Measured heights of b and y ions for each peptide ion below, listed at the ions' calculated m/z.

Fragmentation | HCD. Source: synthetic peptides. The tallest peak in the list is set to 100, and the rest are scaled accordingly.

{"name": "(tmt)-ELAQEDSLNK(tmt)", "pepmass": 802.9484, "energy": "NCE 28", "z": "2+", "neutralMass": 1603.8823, "peak_list": [[359.213, 33, "b(1)+"], [472.297, 33, "b(2)+"], [543.334, 33, "b(3)+"], [690.435, 100, "y(4)+"], [915.462, 67, "b(6)+"]]}

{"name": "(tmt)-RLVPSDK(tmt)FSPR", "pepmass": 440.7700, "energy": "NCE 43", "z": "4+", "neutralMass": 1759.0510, "peak_list": [[175.119, 63, "y(1)+"], [193.639, 100, "b(1)++"], [250.181, 19, "b(2)++"], [272.172, 31, "y(2)+"], [299.716, 11, "b(3)++"], [348.242, 6, "b(4)++"], [359.204, 19, "y(3)+"], [386.271, 29, "b(1)+"], [391.758, 6, "b(5)++"], [418.936, 23, "b(7)+++"], [432.269, 38, "y(5)++"], [449.271, 79, "b(6)++"], [467.959, 9, "b(8)+++"], [489.782, 15, "y(6)++"], [499.355, 13, "b(2)+"], [506.272, 39, "y(4)+"], [533.298, 34, "y(7)++"], [581.825, 52, "y(8)++"], [598.424, 14, "b(3)+"], [627.900, 5, "b(7)++"], [897.536, 33, "b(6)+"]]}

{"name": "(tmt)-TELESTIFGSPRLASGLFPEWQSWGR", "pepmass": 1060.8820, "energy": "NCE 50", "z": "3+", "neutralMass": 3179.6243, "peak_list": [[175.119, 47, "y(1)+"], [232.140, 15, "y(2)+"], [331.218, 43, "b(1)+"], [418.220, 15, "y(3)+"], [460.260, 100, "b(2)+"], [505.252, 15, "y(4)+"], [573.345, 49, "b(3)+"], [633.310, 5, "y(5)+"], [702.387, 66, "b(4)+"], [789.419, 38, "b(5)+"], [819.390, 23, "y(6)+"], [890.467, 37, "b(6)+"], [938.504, 5, "b(16)++"], [948.432, 3, "y(7)+"], [1003.551, 12, "b(7)+"], [1045.485, 12, "y(8)+"], [1068.581, 2, "b(18)++"], [1150.619, 6, "b(8)+"], [1192.553, 4, "y(9)+"], [1207.641, 4, "b(9)+"], [1294.673, 3, "b(10)+"], [1362.659, 3, "y(11)+"], [1449.691, 3, "y(12)+"]]}

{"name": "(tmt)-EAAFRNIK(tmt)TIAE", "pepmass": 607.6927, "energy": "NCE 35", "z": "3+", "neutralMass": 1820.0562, "peak_list": [[148.060, 67, "y(1)+"], [219.098, 67, "y(2)+"], [359.213, 100, "b(1)+"], [402.732, 100, "b(5)++"], [430.250, 33, "b(2)+"], [459.753, 33, "b(6)++"], [501.287, 100, "b(3)+"], [587.361, 67, "y(8)++"], [648.355, 67, "b(4)+"], [696.414, 33, "y(10)++"], [731.933, 100, "y(11)++"], [790.487, 67, "y(5)+"]]}

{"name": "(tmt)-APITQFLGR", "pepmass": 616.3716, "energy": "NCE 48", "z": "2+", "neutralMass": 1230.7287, "peak_list": [[175.119, 61, "y(1)+"], [232.140, 20, "y(2)+"], [301.207, 100, "b(1)+"], [345.224, 13, "y(3)+"], [398.260, 20, "b(2)+"], [466.272, 1, "y(8)++"], [492.293, 13, "y(4)+"], [511.344, 39, "b(3)+"], [612.392, 25, "b(4)+"], [620.352, 7, "y(5)+"], [721.399, 13, "y(6)+"], [740.450, 24, "b(5)+"], [834.483, 5, "y(7)+"], [887.519, 5, "b(6)+"], [931.536, 23, "y(8)+"]]}

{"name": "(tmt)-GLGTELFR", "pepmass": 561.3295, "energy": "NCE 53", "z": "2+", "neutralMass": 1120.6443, "peak_list": [[175.119, 100, "y(1)+"], [287.192, 51, "b(1)+"], [322.187, 11, "y(2)+"], [400.276, 26, "b(2)+"], [418.237, 4, "y(7)++"], [435.271, 11, "y(3)+"], [457.297, 38, "b(3)+"], [558.345, 27, "b(4)+"], [564.314, 1, "y(4)+"], [687.387, 17, "b(5)+"], [722.383, 2, "y(6)+"]]}

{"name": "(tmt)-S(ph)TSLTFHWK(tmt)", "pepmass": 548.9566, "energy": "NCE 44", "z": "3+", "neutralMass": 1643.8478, "peak_list": [[350.211, 21, "y(3)++"], [376.276, 90, "y(1)+"], [397.169, 7, "b(1)+"], [423.745, 2, "y(4)++"], [562.355, 100, "y(2)+"], [585.248, 4, "b(3)+"], [699.414, 16, "y(3)+"], [846.482, 4, "y(4)+"]]}

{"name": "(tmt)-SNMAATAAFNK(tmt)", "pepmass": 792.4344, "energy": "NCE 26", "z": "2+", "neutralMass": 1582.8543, "peak_list": [[317.202, 56, "b(1)+"], [376.276, 78, "y(1)+"], [431.245, 58, "b(2)+"], [490.319, 76, "y(2)+"], [562.286, 73, "b(3)+"], [633.323, 98, "b(4)+"], [637.387, 74, "y(3)+"], [704.360, 93, "b(5)+"], [708.424, 71, "y(4)+"], [779.461, 83, "y(5)+"], [805.408, 67, "b(6)+"], [876.445, 65, "b(7)+"], [880.509, 95, "y(6)+"], [947.482, 80, "b(8)+"], [951.546, 100, "y(7)+"], [1022.583, 76, "y(8)+"], [1094.550, 57, "b(9)+"], [1153.624, 33, "y(9)+"], [1208.593, 38, "b(10)+"], [1267.667, 42, "y(10)+"]]}

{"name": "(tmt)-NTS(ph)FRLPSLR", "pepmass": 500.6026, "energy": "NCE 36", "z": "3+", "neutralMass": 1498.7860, "peak_list": [[175.119, 60, "y(1)+"], [236.648, 16, "y(4)++"], [288.203, 5, "y(2)+"], [293.190, 1, "y(5)++"], [344.213, 14, "b(1)+"], [371.240, 4, "y(6)++"], [375.235, 14, "y(3)+"], [444.774, 24, "y(7)++"], [472.288, 100, "y(4)+"], [585.372, 35, "y(5)+"]]}

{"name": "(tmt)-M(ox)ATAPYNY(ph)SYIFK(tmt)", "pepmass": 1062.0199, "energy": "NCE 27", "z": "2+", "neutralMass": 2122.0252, "peak_list": [[376.276, 45, "y(1)+"], [377.206, 22, "b(1)+"], [448.243, 18, "b(2)+"], [523.344, 51, "y(2)+"], [549.290, 31, "b(3)+"], [620.328, 100, "b(4)+"], [636.428, 15, "y(3)+"], [752.360, 5, "y(9)++"], [799.492, 9, "y(4)+"], [880.444, 7, "b(6)+"], [886.524, 7, "y(5)+"], [994.487, 7, "b(7)+"], [1129.553, 6, "y(6)+"], [1243.596, 9, "y(7)+"], [1503.712, 78, "y(9)+"], [1574.749, 19, "y(10)+"], [1600.696, 10, "b(11)+"], [1675.797, 9, "y(11)+"], [1746.834, 10, "y(12)+"]]}